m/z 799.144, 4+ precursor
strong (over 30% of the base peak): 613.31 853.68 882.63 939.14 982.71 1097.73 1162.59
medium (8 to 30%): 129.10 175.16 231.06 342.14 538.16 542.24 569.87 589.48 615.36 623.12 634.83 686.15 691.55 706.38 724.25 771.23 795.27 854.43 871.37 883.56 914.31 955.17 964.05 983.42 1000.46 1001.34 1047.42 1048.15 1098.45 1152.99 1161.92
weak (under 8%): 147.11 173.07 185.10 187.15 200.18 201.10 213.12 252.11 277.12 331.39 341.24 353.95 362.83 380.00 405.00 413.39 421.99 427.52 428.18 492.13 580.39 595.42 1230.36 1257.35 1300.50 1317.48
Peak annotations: y1 +K = 147.11 | y3 +IA = 331.39 | y5 +EE = 589.48 | y10++ = 634.83 | y14++ = 853.68 | y14+++ = 569.87 | y15++ +G = 882.63 | y17++ +SI = 982.71 | y18++ +E = 1047.42 | y19++ +T = 1097.73 | y20++ +E = 1162.59 | b2 +NH = 252.11 | b3 +Q = 380.00 | b5 +EN = 623.12 | b6 +T = 724.25 | b6++ = 362.83 | b7 +F = 871.37 | b8 +E = 1000.46 | b10 +TE = 1230.36 | b11 +S = 1317.48 | y1-H2O = 129.10 | y2-H2O = 200.18 | y2-NH3 = 201.10 | b4-NH3 = 492.13 | b6-H2O = 706.38 | b8-NH3 = 983.42 | b11-NH3 = 1300.50 | y16++ or y24+++ = 939.14
Interpretation: NHQENTFETESIGPLIDHTRREEEIAK
Est. probability: 0.99
Modified residues: none; Formula: C135H213N41O49; Theoretical neutral mass: 3192.5436 Da; Matched intensity: 58%; Bond coverage: 15 of 26; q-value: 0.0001; Order not shown by the fragments: N1-H2, E4-N5, P14-D17, H18-E22, I25-A26

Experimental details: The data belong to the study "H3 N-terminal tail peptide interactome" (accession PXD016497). Sample: Xenopus laevis. The peptides result from digestion with trypsin. Acquired on Orbitrap Fusion with HCD. Fragment m/z values are accurate only to about 0.5.